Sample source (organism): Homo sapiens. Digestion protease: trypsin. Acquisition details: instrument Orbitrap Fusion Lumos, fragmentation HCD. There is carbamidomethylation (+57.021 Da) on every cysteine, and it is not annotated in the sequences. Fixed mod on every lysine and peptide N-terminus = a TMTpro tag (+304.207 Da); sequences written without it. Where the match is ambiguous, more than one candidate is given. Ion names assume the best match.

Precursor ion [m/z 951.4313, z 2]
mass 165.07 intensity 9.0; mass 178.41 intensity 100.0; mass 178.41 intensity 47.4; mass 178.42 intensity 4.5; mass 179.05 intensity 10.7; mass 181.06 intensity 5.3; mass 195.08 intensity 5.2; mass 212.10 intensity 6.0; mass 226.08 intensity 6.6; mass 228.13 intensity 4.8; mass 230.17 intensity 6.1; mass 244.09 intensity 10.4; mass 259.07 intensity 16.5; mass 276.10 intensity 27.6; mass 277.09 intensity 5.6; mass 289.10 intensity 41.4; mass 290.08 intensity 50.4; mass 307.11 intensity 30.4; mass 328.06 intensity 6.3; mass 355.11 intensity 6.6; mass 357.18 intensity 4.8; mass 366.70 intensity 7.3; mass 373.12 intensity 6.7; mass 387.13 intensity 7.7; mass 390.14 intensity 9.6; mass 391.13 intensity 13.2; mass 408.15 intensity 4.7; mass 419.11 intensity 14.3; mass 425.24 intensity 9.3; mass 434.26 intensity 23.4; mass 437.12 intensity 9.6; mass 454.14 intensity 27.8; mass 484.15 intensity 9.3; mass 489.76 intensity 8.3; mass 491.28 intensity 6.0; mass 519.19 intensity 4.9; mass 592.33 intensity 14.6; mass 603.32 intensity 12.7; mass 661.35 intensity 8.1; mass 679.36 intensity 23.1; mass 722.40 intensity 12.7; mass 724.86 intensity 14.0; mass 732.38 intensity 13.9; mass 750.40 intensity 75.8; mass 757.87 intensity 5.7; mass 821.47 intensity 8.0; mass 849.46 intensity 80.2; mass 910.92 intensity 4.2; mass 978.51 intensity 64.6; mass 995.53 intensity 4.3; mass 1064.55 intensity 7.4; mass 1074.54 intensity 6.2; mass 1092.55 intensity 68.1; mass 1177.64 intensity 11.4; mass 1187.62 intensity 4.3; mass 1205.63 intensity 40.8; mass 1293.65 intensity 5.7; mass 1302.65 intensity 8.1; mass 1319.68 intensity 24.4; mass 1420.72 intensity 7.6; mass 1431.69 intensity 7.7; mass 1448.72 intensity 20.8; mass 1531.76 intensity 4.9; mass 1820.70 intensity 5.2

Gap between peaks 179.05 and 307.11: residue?
Gap 128.06: glutamine (Q), residue mass 128.06.

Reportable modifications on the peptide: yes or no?
Yes, it carries oxidation on M12.

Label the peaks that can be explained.
y1 = 179.05 | y2 = 307.11 | y3 = 454.14 | b1 = 434.26 | b2 = 491.28 | b3 = 592.33 | b4 = 679.36 | b5 = 750.40 | b6 = 849.46 | b7 = 978.51 | b8 = 1092.55 | b9 = 1205.63 | b10 = 1319.68 | b11 = 1448.72 | y2-H2O = 289.10 | y2-NH3 = 290.08 | y3-CH4SO = 390.14 | y3-NH3 = 437.12 | y4-CH4SO = 519.19 | b4-H2O = 661.35 | b5-H2O = 732.38 | b8-H2O = 1074.54 | b9-H2O = 1187.62 | b10-NH3 = 1302.65 | b11-NH3 = 1431.69 | b12-CH4SO = 1531.76 | a5 = 722.40 | a6 = 821.47 | a8 = 1064.55 | a9 = 1177.64 | a11 = 1420.72 | internal-EN-H2O = 226.08 | internal-NL = 228.13 | internal-EN = 244.09 | internal-EM(ox)-H2O = 259.07 | internal-M(ox)Q = 276.10 | internal-EM(ox) = 277.09 | internal-ENL = 357.18 | internal-NEM(ox)-H2O = 373.12 | internal-NEM(ox) = 391.13

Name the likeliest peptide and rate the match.
EGTSAVENLNEM(ox)QC, 99%

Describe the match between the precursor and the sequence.
The mass error is +0.7 ppm, as the calculated m/z is 951.4306.

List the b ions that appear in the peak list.
b1, b2, b3, b4, b5, b6, b7, b8, b9, b10 and b11.

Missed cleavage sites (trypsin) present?
No missed sites.